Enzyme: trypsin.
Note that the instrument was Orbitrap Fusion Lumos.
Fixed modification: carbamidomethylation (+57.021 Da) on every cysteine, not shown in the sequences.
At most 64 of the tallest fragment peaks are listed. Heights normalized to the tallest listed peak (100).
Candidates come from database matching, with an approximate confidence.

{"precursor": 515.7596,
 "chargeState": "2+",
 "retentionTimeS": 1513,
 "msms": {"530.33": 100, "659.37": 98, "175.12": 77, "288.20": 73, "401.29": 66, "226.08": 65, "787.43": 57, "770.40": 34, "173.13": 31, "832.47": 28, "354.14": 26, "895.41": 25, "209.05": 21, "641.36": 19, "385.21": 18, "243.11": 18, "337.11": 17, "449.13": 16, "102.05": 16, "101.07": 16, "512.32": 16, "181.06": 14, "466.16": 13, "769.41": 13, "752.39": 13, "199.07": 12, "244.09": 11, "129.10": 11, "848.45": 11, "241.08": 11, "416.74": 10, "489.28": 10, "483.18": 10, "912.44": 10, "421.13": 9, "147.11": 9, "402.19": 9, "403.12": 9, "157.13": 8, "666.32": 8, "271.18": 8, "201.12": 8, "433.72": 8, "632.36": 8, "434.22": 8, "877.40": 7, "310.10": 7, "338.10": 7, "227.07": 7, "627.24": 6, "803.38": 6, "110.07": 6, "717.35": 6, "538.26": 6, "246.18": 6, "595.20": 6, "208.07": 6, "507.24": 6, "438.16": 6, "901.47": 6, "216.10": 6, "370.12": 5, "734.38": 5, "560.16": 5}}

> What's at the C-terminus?
Arginine, symbol R.

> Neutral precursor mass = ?
Take the m/z, subtract 1.00728, multiply what remains by 2, and you get 1029.505 Da.

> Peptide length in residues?
Residues: 8.

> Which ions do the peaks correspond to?
101.07 (immonium Q), 102.05 (a1), 175.12 (y1), 216.10 (a2), 226.08 (b2-H2O), 227.07 (b2-NH3), 243.11 (internal NQ), 244.09 (b2), 271.18 (y2-NH3), 288.20 (y2), 354.14 (b3-H2O), 385.21 (y6-H2O++), 401.29 (y3), 483.18 (b4-H2O), 507.24 (parent-NH3++), 512.32 (y4-H2O), 530.33 (y4), 641.36 (y5-H2O), 659.37 (y5), 769.41 (y6-H2O), 770.40 (y6-NH3), 787.43 (y6), 901.47 (y7)

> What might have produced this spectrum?
#1 ENQEEIIR | 99%

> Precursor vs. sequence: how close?
The theoretical m/z is 515.7618, which gives an error of -4.3 ppm.

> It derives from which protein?
D-lactate dehydrogenase (Cytochrome) (Fjoh_2129, A5FI06), residues 209 to 216.

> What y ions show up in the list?
y1, y2, y3, y4, y5, y6 and y7.

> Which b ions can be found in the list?
b2.